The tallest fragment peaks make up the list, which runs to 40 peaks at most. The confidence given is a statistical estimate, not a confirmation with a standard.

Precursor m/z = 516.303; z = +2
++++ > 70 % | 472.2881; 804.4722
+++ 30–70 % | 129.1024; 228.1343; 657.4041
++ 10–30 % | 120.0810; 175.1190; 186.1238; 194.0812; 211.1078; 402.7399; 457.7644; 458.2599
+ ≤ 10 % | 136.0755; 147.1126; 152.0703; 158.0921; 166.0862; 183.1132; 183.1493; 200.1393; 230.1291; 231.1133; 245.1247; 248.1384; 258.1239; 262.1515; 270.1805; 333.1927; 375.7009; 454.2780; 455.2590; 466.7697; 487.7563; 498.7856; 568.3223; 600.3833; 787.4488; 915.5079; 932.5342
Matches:
1. VQFGKPISR (confidence 0.99)
Modified residues: none
Chemical formula: C47H78N14O12
Theoretical neutral mass: 1030.5924 Da
Cleavages seen: 7 of 8
Fragment annotation: 175.12 y_1; 262.15 y_2; 472.29 y_4; 600.38 y_5; 657.40 y_6; 804.47 y_7; 402.74 y_7++; 932.53 y_8; 466.77 y_8++; 228.13 b_2; 158.09 y_1-NH3; 245.12 y_2-NH3; 454.28 y_4-H2O; 455.26 y_4-NH3; 787.45 y_7-NH3; 915.51 y_8-NH3; 457.76 y_8-H2O++; 458.26 y_8-NH3++; 211.11 b_2-NH3; 200.14 a_2; 186.12 int. GK; 333.19 int. FGK; 120.08 immonium F

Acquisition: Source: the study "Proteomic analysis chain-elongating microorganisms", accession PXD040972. Recorded for this sample: organism: Clostridium kluyveri-dominated enrichment culture; material: cell pellet; medium: mineral medium. Proteins were cut into peptides with trypsin. Fragmentation: HCD; instrument: Q Exactive.